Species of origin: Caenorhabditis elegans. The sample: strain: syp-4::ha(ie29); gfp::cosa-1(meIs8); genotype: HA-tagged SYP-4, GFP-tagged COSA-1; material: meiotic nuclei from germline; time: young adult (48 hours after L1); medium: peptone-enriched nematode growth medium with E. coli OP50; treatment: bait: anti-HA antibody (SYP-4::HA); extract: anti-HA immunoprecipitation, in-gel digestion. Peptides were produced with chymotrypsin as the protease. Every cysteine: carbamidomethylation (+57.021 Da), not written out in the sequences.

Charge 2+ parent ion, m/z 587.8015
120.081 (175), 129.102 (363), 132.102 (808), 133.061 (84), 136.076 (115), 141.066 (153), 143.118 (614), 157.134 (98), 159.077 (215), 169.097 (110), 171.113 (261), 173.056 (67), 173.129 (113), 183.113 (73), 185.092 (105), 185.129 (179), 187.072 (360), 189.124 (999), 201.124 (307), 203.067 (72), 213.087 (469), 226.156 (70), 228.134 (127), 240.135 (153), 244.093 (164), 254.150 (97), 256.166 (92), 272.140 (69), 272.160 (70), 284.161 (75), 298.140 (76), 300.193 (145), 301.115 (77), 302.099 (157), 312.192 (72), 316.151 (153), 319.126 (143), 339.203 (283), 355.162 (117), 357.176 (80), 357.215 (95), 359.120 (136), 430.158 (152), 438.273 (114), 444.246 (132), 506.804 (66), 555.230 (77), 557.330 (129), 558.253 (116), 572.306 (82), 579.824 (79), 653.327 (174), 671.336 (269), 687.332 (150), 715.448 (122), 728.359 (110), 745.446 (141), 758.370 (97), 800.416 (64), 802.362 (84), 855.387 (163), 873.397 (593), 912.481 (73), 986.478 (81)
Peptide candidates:
#1 ADDQKLSDLGL: very strong
Formula: C49H83N13O20
Theoretical neutral mass: 1173.5877 Da
Precursor mass error: +0.6 ppm
Intensity explained: 45%
Cleavages seen: 9 of 10
From protein: Probable very-long-chain enoyl-CoA reductase art-1 (art-1, Q9N5Y2)
Order not shown by the fragments: A1-D2
Peak annotations:
120.081 175 unassigned
129.102 363 unassigned
132.102 808 y1
133.061 84 unassigned
136.076 115 unassigned
141.066 153 unassigned
143.118 614 unassigned
157.134 98 unassigned
159.077 215 a2
169.097 110 unassigned
171.113 261 y2-H2O
173.056 67 unassigned
173.129 113 unassigned
183.113 73 unassigned
185.092 105 unassigned
185.129 179 unassigned
187.072 360 b2
189.124 999 y2
201.124 307 unassigned
203.067 72 unassigned
213.087 469 unassigned
226.156 70 unassigned
228.134 127 unassigned
240.135 153 unassigned
244.093 164 unassigned
254.150 97 unassigned
256.166 92 unassigned
272.140 69 unassigned
272.160 70 unassigned
284.161 75 unassigned
298.140 76 internal LSD-H2O
300.193 145 unassigned
301.115 77 unassigned
302.099 157 b3
312.192 72 unassigned
316.151 153 internal LSD
319.126 143 unassigned
339.203 283 unassigned
355.162 117 unassigned
357.176 80 unassigned
357.215 95 unassigned
359.120 136 internal DDQ
430.158 152 b4
438.273 114 unassigned
444.246 132 internal KLSD
506.804 66 unassigned
555.230 77 unassigned
557.330 129 unassigned
558.253 116 b5
572.306 82 unassigned
579.824 79 unassigned
653.327 174 b6-H2O
671.336 269 b6
687.332 150 unassigned
715.448 122 unassigned
728.359 110 unassigned
745.446 141 y7
758.370 97 b7
800.416 64 unassigned
802.362 84 unassigned
855.387 163 b8-H2O
873.397 593 b8
912.481 73 unassigned
986.478 81 b9